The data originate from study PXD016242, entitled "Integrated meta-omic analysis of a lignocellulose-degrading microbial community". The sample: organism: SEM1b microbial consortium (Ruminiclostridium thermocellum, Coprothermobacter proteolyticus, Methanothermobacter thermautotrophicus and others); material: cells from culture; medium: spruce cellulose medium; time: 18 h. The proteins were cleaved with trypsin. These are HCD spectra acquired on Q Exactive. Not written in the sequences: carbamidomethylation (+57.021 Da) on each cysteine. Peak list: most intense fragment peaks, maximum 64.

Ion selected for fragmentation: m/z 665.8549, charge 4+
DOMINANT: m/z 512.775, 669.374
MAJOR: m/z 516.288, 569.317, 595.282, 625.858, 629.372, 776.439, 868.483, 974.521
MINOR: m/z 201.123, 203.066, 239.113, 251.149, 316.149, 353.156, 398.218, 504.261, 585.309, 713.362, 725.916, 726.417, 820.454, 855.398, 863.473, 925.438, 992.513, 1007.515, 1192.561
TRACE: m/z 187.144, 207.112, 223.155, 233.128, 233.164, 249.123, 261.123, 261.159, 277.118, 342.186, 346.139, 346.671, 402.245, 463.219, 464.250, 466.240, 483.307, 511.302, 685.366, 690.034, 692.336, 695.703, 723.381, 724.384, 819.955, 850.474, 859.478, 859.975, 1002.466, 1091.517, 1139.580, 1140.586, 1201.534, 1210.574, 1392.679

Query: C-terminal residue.
It is arginine (R).

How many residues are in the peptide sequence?
Number of residues: 23.

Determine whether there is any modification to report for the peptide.
No, none to report.

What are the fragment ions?
y11^2+	669.37
y8^2+	512.78
y15^2+	868.48
y9^2+	569.32
y13^2+	776.44
y10^2+	625.86
y17^2+	974.52
y12^2+ isotope	726.42
y12^2+	725.92
b2	203.07
internal-FLH	398.22
y5	585.31
y8-17^2+	504.26
y8-17	1007.52
b6	713.36
b3	316.15
b11-18	1192.56
b8	925.44
internal-LS	201.12
y14^2+ isotope	820.45
internal-LH	251.15
internal-LF-28	233.16
y14^2+	819.96
y15-17^2+	859.98
b11	1210.57
y18^3+	695.70
b13-18	1392.68
y8^3+	342.19
a6	685.37
internal-LF	261.16
internal-LFLH	511.30
b4	463.22
b10-18	1091.52
y15-18^2+	859.48
y6-17	724.38
y7^2+	464.25
internal-LH-28	223.16

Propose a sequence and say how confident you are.
SDLFLHPDPSTLSILPWRPQQGR (99%)
Likely also present: THNLEPYFESFINNLR (3+), giving b2 239.11, b3 353.16, y3 402.25, b4 466.24, y4 516.29, b5 595.28, y5 629.37, b6 692.34, b7 855.40, y7 863.47, y8 992.51, b8 1002.47, y9 1139.58